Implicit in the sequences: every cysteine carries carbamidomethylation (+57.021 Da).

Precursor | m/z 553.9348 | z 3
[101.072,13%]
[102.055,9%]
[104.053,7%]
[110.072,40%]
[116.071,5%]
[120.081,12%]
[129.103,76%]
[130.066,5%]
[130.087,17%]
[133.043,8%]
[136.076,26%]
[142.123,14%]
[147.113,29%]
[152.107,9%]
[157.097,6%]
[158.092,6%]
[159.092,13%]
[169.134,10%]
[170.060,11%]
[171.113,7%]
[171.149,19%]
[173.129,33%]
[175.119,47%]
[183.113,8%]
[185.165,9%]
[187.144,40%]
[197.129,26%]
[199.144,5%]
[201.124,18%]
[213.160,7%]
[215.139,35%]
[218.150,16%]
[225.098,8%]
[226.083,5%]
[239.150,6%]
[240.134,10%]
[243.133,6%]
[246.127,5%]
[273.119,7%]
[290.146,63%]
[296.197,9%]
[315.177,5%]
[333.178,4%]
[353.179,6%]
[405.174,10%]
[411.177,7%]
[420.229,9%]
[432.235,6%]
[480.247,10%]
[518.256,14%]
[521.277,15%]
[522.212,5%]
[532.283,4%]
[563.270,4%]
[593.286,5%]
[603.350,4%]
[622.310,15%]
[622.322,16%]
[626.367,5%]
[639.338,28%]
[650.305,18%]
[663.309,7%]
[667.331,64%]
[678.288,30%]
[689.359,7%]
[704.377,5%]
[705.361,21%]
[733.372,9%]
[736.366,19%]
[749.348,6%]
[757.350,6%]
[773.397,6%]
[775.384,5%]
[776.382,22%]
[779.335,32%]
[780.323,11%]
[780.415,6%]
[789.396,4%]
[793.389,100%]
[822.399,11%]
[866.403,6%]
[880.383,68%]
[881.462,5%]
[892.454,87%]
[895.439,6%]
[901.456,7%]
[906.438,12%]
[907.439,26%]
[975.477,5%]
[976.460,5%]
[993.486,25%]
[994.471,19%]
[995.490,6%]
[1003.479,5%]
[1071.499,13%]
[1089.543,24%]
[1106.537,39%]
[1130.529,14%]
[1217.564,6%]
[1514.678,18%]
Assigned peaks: 175.119: y1, 290.146: y2, 405.174: y3, 518.256: y4, 678.288: y5, 779.335: y6, 880.383: y7, 1130.529: y9, 1217.564: y10, 667.331: b5, 780.415: b6, 881.462: b7, 158.092: y1-NH3, 273.119: y2-NH3, 1514.678: y12-NH3, 757.350: y12-H2O(2+), 239.150: b2-H2O, 240.134: b2-NH3, 650.305: b5-NH3, 639.338: a5, 411.177: int. WSH, 101.072: immonium Q, 110.072: immonium H, 133.043: immonium C(cam), 159.092: immonium W
Leading candidate: KQWSHLTTCIDDR (high, 99%)
Modified residues: only the fixed ones; Chemical formula: C70H110N22O23S; Calculated mass: 1658.7835 Da; Error: -0.6 ppm; Backbone bonds with an ion: 10 of 12; Protein: Protein transport protein Sec13, putative (Tb10.61.2630, Q388I4); Order not fixed by the main ion series: K1-W3

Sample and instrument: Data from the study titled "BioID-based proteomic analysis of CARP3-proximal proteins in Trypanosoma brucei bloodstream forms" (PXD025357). Organism(s): Trypanosoma brucei. Experimental condition: material: cells; time: bloodstream form. Digestion: trypsin. Data were collected on Q Exactive. These are deconvoluted peaks, so an ion of higher charge, the precursor included, can appear at its 1+ m/z.